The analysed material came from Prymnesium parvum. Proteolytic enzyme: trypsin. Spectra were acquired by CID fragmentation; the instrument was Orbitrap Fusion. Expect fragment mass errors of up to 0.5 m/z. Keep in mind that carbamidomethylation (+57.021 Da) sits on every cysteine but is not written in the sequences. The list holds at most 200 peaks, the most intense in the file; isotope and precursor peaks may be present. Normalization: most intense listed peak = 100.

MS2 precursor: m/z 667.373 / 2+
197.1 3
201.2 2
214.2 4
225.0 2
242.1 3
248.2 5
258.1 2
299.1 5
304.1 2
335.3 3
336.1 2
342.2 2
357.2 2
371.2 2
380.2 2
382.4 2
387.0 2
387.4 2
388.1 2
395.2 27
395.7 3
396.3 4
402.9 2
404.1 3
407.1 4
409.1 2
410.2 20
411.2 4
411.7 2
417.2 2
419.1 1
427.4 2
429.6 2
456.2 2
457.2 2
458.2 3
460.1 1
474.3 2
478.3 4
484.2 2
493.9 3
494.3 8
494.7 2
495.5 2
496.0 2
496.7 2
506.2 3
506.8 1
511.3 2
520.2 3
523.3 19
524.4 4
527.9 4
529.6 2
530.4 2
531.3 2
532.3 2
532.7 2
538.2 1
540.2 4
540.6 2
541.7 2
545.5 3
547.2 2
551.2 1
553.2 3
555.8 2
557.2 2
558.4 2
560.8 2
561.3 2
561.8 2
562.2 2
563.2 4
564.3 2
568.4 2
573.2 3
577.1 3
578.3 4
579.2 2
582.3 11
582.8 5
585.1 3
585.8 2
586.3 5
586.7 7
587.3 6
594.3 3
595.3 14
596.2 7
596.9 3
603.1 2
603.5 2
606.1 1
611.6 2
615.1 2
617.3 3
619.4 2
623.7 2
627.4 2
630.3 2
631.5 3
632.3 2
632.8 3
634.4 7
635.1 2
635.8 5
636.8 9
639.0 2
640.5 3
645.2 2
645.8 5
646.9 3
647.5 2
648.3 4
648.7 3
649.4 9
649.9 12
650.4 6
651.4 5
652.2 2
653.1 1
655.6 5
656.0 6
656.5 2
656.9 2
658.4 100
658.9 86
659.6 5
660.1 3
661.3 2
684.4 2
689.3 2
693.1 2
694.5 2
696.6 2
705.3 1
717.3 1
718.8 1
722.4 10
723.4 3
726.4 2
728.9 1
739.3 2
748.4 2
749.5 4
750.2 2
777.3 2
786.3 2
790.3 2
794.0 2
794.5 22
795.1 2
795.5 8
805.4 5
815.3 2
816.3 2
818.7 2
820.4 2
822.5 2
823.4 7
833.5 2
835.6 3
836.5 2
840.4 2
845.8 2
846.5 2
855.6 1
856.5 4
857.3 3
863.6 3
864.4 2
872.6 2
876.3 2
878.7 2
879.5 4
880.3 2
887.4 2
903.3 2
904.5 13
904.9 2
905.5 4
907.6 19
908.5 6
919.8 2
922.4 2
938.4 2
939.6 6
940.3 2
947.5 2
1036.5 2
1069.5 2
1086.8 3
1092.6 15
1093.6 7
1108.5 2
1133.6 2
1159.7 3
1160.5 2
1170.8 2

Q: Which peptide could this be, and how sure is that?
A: QLGQLQATVFTK (0.99)

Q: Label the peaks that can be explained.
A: 248.2 is y2, 395.2 is y3, 494.3 is y4, 595.3 is y5, 794.5 is y7, 907.6 is y8, 1092.6 is y10, 242.1 is b2, 299.1 is b3, 939.6 is b9, 649.4 is y6-NH3, 410.2 is b4-NH3, 523.3 is b5-NH3, 722.4 is b7-NH3, 823.4 is b8-NH3, 214.2 is a2, 658.4 is precursor-H2O^2, 411.2 is b4-NH3 iso1, 524.4 is b5-NH3 iso1, 596.2 is y5 iso1, 723.4 is b7-NH3 iso1, 908.5 is y8 iso1, 1093.6 is y10 iso1

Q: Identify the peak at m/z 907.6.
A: m/z 907.6 is due to y8, that is, the last 8 residues (LQATVFTK), charge 1+.

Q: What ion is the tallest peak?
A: You are looking at precursor-H2O^2 at m/z 658.4, which corresponds to the whole peptide after loss of water.